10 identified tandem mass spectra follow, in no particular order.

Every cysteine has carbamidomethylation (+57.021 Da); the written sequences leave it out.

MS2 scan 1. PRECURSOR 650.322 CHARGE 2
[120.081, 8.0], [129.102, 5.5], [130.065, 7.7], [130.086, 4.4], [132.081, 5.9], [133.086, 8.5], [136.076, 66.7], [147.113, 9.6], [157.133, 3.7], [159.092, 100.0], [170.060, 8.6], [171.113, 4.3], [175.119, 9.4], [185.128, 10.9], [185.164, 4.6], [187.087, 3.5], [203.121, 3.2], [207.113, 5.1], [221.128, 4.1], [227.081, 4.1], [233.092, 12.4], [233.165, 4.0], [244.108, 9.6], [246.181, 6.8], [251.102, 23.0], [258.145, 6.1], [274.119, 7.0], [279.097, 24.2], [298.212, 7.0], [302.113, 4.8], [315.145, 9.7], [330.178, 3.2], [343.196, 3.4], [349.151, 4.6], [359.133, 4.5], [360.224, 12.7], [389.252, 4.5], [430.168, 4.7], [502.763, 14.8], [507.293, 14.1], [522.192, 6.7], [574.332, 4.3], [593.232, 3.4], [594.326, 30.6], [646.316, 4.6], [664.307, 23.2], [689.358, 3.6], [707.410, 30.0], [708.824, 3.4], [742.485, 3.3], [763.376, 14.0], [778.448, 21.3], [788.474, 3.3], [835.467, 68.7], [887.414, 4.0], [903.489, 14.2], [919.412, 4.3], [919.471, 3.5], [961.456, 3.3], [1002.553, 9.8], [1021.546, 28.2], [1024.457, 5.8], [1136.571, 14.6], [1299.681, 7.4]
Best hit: YDWGALSFNVK (99%)
Assignments: 159.09: immonium W, 835.47: y8, 136.08: immonium Y, 594.33: y5, 707.41: y6, 1021.55: y9, 279.10: b2, 251.10: a2, 778.45: y7, 502.76: y9-NH3^2+, 1136.57: y10, 507.29: y4, 360.22: y3, 185.13: int AL, 315.15: int WGA, 244.11: int WG, 147.11: y1, 120.08: immonium F, 274.12: int DW-CO, 246.18: y2, 129.10: y1-H2O, 302.11: int DW, 349.15: int SFN, 359.13: int DWG, 130.09: y1-NH3, 157.13: int AL-CO, 343.20: y3-NH3, 593.23: b5

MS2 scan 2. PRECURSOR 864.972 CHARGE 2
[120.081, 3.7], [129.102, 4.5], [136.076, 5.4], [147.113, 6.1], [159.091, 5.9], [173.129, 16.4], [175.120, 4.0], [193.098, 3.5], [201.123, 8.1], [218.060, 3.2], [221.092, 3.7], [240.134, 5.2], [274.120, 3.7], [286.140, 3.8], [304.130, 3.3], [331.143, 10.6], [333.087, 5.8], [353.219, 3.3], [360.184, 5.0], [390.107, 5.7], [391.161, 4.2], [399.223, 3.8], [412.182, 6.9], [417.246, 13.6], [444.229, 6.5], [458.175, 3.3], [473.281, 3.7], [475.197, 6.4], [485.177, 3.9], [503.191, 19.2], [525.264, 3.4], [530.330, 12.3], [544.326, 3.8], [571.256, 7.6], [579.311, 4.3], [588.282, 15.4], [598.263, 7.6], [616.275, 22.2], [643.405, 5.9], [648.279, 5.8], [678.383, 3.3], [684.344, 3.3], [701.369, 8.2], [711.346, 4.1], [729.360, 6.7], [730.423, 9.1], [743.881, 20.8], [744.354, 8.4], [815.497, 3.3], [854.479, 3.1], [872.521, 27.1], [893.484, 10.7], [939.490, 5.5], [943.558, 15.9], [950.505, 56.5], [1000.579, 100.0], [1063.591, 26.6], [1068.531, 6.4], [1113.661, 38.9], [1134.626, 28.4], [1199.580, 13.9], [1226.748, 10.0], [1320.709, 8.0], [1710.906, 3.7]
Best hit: IGDGCLIGAGATILGNVK (99%)
Assignments: 1000.58: y11, 1113.66: y12, 872.52: y9, 616.28: b6, 503.19: b5, 943.56: y10, 588.28: a6, 417.25: y4, 530.33: y5, 331.14: int GCL, 1226.75: y13, 701.37: a7, 598.26: b6-H2O, 729.36: b7, 444.23: int GCLI, 475.20: a5, 147.11: y1, 333.09: int DGC, 390.11: int GDGC, 129.10: y1-H2O, 711.35: b7-H2O, 485.18: b5-H2O, 286.14: b3, 274.12: int CL, 815.50: y8, 218.06: int GC

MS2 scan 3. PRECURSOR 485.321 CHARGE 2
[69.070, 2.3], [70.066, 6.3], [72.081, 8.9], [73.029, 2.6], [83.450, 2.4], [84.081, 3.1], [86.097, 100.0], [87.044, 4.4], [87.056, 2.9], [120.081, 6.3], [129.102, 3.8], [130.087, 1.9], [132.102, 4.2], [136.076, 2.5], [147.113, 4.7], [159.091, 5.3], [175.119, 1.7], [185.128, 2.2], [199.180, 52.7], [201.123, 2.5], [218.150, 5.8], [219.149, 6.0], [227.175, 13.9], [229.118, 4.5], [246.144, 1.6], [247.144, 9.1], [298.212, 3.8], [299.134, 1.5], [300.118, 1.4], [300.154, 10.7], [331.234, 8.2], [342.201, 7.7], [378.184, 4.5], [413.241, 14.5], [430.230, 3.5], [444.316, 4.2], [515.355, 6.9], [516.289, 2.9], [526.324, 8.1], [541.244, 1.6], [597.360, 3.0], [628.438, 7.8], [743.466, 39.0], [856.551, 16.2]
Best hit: ILDLALLAK (99%)
Assignments: 86.10: immonium L/I, 199.18: a2, 743.47: y7, 856.55: y8, 413.24: int LDLA, 227.18: b2, 300.15: int DLA, 331.23: y3, 526.32: b5, 628.44: y6, 342.20: b3, 515.36: y5, 218.15: y2, 147.11: y1, 229.12: int LD, 444.32: y4, 129.10: y1-H2O, 298.21: int LAL, 84.08: immonium K-NH3, 201.12: y2-NH3, 185.13: int LA, 130.09: y1-NH3

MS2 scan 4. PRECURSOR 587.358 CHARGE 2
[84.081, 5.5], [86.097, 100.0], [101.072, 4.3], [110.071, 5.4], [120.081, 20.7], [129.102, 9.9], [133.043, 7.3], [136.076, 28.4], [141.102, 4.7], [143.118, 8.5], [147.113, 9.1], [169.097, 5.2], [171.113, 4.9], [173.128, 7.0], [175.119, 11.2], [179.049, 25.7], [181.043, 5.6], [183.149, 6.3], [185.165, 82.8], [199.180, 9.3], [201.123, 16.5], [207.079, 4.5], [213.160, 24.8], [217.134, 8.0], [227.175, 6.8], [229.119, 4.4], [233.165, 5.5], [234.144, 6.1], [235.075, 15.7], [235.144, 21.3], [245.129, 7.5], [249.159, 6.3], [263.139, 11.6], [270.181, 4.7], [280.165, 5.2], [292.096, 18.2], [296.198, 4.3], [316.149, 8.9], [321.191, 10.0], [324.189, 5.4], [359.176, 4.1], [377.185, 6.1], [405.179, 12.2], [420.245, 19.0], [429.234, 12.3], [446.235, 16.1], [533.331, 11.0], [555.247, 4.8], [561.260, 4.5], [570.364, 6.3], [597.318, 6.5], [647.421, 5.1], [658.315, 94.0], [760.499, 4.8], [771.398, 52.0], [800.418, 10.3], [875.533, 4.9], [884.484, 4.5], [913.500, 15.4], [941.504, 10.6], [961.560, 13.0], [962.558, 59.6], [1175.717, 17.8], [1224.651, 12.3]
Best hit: VISDLLISVSK (99%)
Assignments: 86.10: immonium L/I, 185.17: a2, 213.16: b2, 420.25: y4, 961.56: y9, 429.23: int ISDL, 533.33: y5, 129.10: y1-H2O, 147.11: y1, 316.15: int ISD, 234.14: y2, 84.08: immonium K-NH3

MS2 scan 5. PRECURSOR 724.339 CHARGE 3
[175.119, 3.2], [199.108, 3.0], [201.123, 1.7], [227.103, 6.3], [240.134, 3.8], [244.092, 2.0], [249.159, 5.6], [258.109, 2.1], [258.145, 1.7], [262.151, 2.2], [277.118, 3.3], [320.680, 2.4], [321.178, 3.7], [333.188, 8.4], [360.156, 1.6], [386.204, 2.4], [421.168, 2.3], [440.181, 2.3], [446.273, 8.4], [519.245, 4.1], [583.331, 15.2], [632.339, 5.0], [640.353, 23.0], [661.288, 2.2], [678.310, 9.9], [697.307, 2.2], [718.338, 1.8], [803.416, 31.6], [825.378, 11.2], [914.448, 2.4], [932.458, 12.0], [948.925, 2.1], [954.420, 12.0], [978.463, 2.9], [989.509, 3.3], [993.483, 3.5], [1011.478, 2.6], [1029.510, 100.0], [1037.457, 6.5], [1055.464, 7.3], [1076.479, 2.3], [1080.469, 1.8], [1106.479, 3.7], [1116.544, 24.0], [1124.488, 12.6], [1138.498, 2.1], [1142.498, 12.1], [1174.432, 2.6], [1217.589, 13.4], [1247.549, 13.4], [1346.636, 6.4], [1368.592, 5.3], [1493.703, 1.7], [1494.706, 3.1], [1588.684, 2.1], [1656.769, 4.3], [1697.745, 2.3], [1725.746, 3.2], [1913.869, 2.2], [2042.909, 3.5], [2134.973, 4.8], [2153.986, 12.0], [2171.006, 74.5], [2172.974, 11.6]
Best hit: KEQEYFETSPEYGHLASR (99%)
Assignments: 1029.51: y9, 2171.01: precursor, 803.42: y7, 1116.54: y10, 640.35: y6, 583.33: y5, 1217.59: y11, 1124.49: b9-H2O, 1142.50: b9, 954.42: b7, 932.46: y8, 825.38: b6, 678.31: b5, 446.27: y4, 333.19: y3, 1055.46: b8, 1037.46: b8-H2O, 1346.64: y12, 227.10: int PE, 1368.59: b11, 1656.77: y14, 240.13: b2-H2O, 2042.91: y17, 277.12: int FE, 1725.75: b14, 175.12: y1, 199.11: int PE-CO, 914.45: y8-H2O, 320.68: y6^2+, 386.20: b3, 1697.75: a14, 421.17: int QEY, 440.18: int EYF, 262.15: y2, 661.29: b5-NH3, 1913.87: y16, 258.11: int EQ, 948.93: y16-NH3^2+, 1588.68: b13, 718.34: precursor-H2O^3+, 1493.70: y13, 258.15: b2

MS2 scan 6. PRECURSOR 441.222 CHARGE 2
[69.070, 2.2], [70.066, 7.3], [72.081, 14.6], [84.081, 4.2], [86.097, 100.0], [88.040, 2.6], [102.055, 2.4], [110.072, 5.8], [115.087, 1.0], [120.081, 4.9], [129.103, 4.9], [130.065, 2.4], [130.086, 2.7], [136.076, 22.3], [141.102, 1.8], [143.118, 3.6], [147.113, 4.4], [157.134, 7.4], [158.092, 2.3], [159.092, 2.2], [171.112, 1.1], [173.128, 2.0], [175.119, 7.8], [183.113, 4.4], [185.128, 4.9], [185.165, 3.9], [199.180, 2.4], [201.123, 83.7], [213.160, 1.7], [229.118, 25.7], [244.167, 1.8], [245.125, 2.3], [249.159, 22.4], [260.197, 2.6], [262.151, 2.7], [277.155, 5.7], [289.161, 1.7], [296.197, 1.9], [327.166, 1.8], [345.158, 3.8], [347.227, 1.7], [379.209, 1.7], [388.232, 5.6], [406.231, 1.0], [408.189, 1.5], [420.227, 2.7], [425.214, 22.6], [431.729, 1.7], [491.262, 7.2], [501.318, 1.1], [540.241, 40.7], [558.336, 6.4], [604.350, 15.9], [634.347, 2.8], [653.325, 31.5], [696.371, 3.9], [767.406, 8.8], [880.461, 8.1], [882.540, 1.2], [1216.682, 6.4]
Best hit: DLIDYSR (99%)
Assignments: 86.10: immonium L/I, 201.12: a2, 540.24: y4, 653.33: y5, 229.12: b2, 425.21: y3, 136.08: immonium Y, 175.12: y1, 262.15: y2, 88.04: a1, 158.09: y1-NH3, 245.13: y2-NH3, 327.17: y5^2+, 408.19: y3-NH3

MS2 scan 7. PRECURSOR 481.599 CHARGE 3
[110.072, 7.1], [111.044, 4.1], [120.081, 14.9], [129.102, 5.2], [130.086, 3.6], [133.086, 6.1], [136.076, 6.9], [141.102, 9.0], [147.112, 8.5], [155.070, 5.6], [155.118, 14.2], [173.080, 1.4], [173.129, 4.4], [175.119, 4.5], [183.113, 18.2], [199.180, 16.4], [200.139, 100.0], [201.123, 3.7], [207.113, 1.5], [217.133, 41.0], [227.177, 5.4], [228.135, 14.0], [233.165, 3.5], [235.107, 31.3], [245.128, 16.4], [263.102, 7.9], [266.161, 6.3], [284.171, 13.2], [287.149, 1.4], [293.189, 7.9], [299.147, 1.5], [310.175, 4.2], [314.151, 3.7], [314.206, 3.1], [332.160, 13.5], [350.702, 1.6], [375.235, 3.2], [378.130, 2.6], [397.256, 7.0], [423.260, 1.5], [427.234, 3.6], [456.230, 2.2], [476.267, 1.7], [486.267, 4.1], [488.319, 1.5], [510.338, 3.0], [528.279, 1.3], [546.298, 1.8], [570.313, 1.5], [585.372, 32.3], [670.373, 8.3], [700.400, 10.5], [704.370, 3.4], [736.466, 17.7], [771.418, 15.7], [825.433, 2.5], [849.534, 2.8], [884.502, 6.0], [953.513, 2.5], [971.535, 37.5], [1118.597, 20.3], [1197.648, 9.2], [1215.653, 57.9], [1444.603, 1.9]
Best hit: NIPFSLTCILHK (99%)
Assignments: 200.14: a2, 1215.65: y10, 217.13: int PF-CO, 971.54: y8, 235.11: int FS, 1118.60: y9, 183.11: int SL-H2O, 245.13: int PF, 199.18: int IL-CO, 771.42: y6, 120.08: immonium F, 228.14: b2, 332.16: int PFS, 284.17: y2, 1197.65: y10-H2O, 147.11: y1, 670.37: y5, 110.07: immonium H, 397.26: y3, 266.16: y2-H2O, 884.50: y7, 227.18: int IL, 129.10: y1-H2O, 173.13: int SL-CO, 486.27: y8^2+, 201.12: int SL, 314.15: int PFS-H2O, 130.09: y1-NH3, 510.34: y4, 953.51: y8-H2O, 207.11: int FS-CO

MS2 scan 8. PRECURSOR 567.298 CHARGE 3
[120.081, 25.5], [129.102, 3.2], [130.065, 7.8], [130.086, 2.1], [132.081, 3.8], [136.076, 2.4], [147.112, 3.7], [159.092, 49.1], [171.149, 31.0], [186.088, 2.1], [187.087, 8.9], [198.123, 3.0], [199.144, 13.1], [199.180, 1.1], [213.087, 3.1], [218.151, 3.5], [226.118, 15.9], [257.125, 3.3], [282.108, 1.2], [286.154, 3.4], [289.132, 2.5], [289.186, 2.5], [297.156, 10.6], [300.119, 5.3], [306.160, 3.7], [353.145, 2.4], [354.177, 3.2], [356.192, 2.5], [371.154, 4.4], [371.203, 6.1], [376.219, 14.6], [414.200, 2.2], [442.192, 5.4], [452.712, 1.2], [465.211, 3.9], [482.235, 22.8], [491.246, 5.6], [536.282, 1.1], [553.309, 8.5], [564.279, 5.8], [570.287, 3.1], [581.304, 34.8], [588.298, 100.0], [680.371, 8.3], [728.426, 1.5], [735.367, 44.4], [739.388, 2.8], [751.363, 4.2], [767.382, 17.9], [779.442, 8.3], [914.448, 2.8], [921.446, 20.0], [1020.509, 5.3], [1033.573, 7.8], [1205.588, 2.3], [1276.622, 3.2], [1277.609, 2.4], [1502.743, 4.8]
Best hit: VVPQAGQVWFPDSAAK (99%)
Assignments: 588.30: y6, 159.09: immonium W, 735.37: y7, 581.30: int PQAGQV, 171.15: a2, 120.08: immonium F, 482.24: int PQAGQ, 921.45: y8, 226.12: int PQ, 376.22: y4, 199.14: b2, 297.16: int PQA, 680.37: b7, 779.44: b8, 491.25: y5, 442.19: int PDSAA, 1020.51: y9, 300.12: int PDS, 371.15: int PDSA, 147.11: y1, 218.15: y2, 286.15: int VW, 257.13: int QAG, 129.10: y1-H2O, 354.18: int PQAG, 1276.62: y12, 213.09: int PD, 570.29: y6-H2O, 198.12: int PQ-CO, 289.19: y3, 356.19: int AGQV, 1205.59: y11, 130.09: y1-NH3, 186.09: int GQ, 452.71: y8-NH3^2+, 282.11: int PDS-H2O

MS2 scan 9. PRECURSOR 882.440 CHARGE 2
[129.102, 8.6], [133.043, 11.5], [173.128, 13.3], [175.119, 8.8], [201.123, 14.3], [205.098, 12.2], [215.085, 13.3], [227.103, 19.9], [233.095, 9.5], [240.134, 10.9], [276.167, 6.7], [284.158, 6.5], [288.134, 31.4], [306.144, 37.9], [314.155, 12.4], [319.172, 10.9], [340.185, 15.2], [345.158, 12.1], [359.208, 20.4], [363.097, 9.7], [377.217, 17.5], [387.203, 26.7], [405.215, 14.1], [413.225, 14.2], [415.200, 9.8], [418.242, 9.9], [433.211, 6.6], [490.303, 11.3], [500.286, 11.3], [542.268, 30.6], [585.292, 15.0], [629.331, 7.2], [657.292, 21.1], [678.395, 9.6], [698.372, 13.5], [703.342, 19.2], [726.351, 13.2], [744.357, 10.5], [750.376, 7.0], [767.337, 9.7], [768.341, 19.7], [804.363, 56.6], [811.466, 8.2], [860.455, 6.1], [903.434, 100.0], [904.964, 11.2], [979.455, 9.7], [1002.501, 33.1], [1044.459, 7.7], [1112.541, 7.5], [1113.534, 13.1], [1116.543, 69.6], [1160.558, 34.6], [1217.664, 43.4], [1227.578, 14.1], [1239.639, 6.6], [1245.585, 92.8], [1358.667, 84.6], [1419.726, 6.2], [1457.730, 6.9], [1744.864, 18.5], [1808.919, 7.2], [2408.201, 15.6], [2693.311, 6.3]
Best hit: FGTVLENVVFDEHTR at M+1 (90%)
Assignments: 903.43: y7, 1245.59: y10, 1358.67: y11, 1116.54: y9, 804.36: y6, 306.14: b3, 1002.50: y8, 288.13: b3-H2O, 542.27: y4, 387.20: b4-H2O, 657.29: y5, 377.22: a4, 201.12: int TV, 413.23: y3, 1227.58: y10-H2O, 405.22: b4, 173.13: int TV-CO, 205.10: b2, 500.29: b5-H2O, 744.36: b13^2+, 175.12: y1, 629.33: b6-H2O, 1457.73: y12, 276.17: y2, 860.46: b8

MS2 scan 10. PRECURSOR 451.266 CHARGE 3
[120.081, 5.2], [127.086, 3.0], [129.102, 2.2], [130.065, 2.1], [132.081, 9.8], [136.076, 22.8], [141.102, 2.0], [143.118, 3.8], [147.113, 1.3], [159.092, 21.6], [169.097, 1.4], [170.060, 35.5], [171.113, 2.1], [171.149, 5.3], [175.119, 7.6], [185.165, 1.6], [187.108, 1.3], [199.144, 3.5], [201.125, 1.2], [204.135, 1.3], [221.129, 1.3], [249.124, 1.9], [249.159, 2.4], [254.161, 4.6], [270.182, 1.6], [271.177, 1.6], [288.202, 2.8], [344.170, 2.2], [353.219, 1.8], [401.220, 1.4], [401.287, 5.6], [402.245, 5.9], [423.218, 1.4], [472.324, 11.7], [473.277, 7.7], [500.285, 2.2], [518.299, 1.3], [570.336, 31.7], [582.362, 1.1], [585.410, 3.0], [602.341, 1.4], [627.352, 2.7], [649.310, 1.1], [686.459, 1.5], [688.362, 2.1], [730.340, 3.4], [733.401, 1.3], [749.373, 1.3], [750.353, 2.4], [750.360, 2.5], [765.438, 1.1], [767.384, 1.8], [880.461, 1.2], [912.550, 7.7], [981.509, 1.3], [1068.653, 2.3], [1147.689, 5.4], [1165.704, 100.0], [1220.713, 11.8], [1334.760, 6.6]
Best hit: WPRPETLALLR (99%)
Assignments: 1165.70: y10, 159.09: immonium W, 472.32: y4, 912.55: y8, 175.12: y1, 401.29: y3, 1147.69: y10-H2O, 254.16: int PR, 585.41: y5, 288.20: y2, 750.36: b6-NH3, 1068.65: y9, 767.38: b6, 271.18: y2-NH3, 686.46: y6, 423.22: b3-NH3, 749.37: b6-H2O, 880.46: b7, 649.31: b5-NH3

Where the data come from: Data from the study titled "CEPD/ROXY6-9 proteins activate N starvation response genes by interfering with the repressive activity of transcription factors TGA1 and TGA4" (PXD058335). The sample analysed here came from Arabidopsis thaliana. Proteins were subjected to digestion with trypsin. Note that the instrument was Q Exactive HF. Where isotope peaks gave a fragment's charge, it was converted to its singly charged m/z.